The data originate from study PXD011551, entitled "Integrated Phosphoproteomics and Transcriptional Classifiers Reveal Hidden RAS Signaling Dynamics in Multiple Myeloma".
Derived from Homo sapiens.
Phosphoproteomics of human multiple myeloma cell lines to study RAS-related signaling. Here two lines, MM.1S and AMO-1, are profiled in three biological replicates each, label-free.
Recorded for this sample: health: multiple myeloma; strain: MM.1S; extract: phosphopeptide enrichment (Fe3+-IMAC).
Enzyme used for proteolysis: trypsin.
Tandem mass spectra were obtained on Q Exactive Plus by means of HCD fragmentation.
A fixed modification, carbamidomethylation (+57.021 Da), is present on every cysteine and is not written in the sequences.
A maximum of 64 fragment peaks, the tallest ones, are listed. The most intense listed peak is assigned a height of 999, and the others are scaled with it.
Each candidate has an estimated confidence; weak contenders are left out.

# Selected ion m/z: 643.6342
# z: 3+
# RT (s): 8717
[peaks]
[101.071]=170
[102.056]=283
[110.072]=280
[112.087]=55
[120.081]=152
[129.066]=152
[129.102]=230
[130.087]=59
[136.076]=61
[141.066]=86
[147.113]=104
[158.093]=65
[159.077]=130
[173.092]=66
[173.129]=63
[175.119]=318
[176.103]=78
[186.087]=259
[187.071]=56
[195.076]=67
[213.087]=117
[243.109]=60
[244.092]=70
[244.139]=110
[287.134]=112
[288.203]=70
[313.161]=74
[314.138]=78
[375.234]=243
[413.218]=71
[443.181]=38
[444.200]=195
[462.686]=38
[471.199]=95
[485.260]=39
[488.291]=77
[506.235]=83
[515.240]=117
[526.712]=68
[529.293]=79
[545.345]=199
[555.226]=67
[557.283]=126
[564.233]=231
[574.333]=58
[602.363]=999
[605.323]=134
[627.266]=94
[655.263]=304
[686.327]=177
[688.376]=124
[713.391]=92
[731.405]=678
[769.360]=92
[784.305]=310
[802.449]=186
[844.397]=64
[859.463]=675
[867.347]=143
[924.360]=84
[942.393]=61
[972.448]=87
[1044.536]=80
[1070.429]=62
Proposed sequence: RSS[Phospho]MIETGQGAEGGLSLR (0.80); else RS[Phospho]SMIETGQGAEGGLSLR (0.20)
The site of the modification is ambiguous.
Observed mass: 1927.881 Da
Ion assignments (top candidate): 602.36 = y6, 731.41 = y7, 859.46 = y9, 175.12 = y1, 784.31 = b6, 655.26 = b5, 102.06 = immonium E, 186.09 = GQ internal, 375.23 = y3, 564.23 = b10++, 545.35 = y5, 444.20 = b4-H3PO4, 802.45 = y8, 686.33 = b6-H3PO4, 101.07 = immonium Q, 129.07 = GA internal, 867.35 = b7-H2O, 159.08 = TG internal, 557.28 = b5-H3PO4, 515.24 = b10-H3PO4++, 287.13 = TGQ internal, 244.14 = b2, 627.27 = a5, 713.39 = y7-H2O, 972.45 = b9-H3PO4, 141.07 = TG-H2O internal, 924.36 = b8-H2O, 1044.54 = y11, 313.16 = b3-H3PO4, 244.09 = EGG internal, 288.20 = y2, 526.71 = b9-H2O++, 555.23 = b10-H2O++, 158.09 = y1-NH3, 844.40 = b8-H3PO4, 1070.43 = b9, 243.11 = GQG internal, 187.07 = EG internal, 112.09 = immonium R-NH3, 485.26 = y10-H2O++, 462.69 = b8-H2O++, 443.18 = b7++